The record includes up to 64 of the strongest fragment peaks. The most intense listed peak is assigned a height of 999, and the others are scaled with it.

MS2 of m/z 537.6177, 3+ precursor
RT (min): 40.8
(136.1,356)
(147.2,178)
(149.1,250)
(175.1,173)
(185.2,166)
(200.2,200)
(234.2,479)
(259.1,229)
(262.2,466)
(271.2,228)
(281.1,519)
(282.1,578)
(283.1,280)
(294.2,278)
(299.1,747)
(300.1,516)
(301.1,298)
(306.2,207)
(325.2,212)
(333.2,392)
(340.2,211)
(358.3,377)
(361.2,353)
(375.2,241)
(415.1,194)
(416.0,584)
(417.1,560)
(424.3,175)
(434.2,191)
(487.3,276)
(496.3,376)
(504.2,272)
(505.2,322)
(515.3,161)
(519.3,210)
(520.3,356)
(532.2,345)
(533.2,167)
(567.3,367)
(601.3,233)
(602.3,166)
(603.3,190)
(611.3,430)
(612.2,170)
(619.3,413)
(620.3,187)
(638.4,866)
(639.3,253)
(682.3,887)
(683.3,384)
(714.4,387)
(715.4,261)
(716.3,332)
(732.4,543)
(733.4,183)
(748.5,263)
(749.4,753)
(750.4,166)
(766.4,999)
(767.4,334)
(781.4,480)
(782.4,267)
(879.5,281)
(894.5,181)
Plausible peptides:
- EEVFNILQAAYVSK	0.99
Modifications: none
Monoisotopic mass: 1609.8352 Da
Precursor error: -2.4 ppm
Explained intensity: 37%
From protein: Hepatocyte growth factor receptor (Met, P16056)
Protein positions: 310-323
Protein's organism: Mus musculus
Observed mass: 1609.831 Da
Assignments: {"136.1": "imm. Y", "147.2": "y1", "234.2": "y2", "259.1": "b2", "333.2": "y3", "340.2": "b3-H2O", "358.3": "b3", "487.3": "b4-H2O or b8++", "496.3": "y4", "505.2": "b4", "567.3": "y5", "601.3": "b5-H2O", "619.3": "b5", "620.3": "b5 iso1", "638.4": "y6", "639.3": "y6 iso1", "714.4": "b6-H2O", "732.4": "b6", "733.4": "b6 iso1", "766.4": "y7", "767.4": "y7 iso1", "879.5": "y8"}

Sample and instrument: organism=Mus musculus. ZDHHC20, a palmitoyl transferase found in an shRNA screen to promote the metastatic outgrowth of pancreatic cancer cells, was knocked out by CRISPR/Cas9 in mouse pancreatic cancer cells. The cell surface proteome of the knockout cells was compared with that of the parental cells. The sample: material: pancreatic cancer cells; genotype: wild type (parental); extract: cell surface biotinylation enrichment. The enzyme used for digestion was trypsin. Mass spectrometer Orbitrap Fusion Lumos, fragmentation HCD. MS2 resolution: low (0.5 m/z tolerance).